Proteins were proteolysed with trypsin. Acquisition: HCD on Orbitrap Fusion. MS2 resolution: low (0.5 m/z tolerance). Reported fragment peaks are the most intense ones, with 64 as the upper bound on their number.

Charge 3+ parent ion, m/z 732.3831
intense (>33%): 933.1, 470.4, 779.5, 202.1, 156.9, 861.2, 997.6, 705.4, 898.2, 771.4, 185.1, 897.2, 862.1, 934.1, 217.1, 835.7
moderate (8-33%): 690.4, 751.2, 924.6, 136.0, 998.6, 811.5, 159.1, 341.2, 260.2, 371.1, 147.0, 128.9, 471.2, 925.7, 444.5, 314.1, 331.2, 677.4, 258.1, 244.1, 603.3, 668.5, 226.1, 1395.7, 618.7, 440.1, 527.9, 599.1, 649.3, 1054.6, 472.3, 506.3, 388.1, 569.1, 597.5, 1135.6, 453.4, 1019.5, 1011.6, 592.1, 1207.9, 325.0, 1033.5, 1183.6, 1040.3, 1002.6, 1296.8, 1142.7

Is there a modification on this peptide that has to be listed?
Nope.

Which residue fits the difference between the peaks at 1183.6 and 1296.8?
The gap equals 113.2 and corresponds to leucine or isoleucine (L/I), which has a residue mass of 113.1.

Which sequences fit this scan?
  SNEGSYGFGLEDKNKVPIIK (prob. 99%)

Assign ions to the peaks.
136.0 (Imm-Y); 147.0 (y1); 202.1 (b2); 260.2 (y2); 314.1 (b3-NH3); 331.2 (b3); 371.1 (b4-NH3); 388.1 (b4); 470.4 (y4); 471.2 (y4 iso1); 527.9 (y9^2); 649.3 (y11^2); 668.5 (y12-H2O^2); 677.4 (y12^2); 751.2 (y13^2); 779.5 (y14^2); 811.5 (y7); 861.2 (y15^2); 933.1 (y17^2); 997.6 (y18^2); 1054.6 (y9 or y19^2); 1183.6 (y10); 1296.8 (y11)

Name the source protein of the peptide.
Phosphatidylinositol 3,4,5-trisphosphate-dependent Rac exchanger 2 protein (Prex2, Q3LAC4), residues 590 to 609.

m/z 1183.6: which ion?
m/z 1183.6 corresponds to y10, i.e. the last 10 residues (EDKNKVPIIK), charge 1+.

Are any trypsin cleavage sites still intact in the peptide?
Uncut after K13 and K15; total 2.

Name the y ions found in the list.
y1, y2, y4, y7, y9, y10, y11, y12, y13, y14, y15, y17 and y18.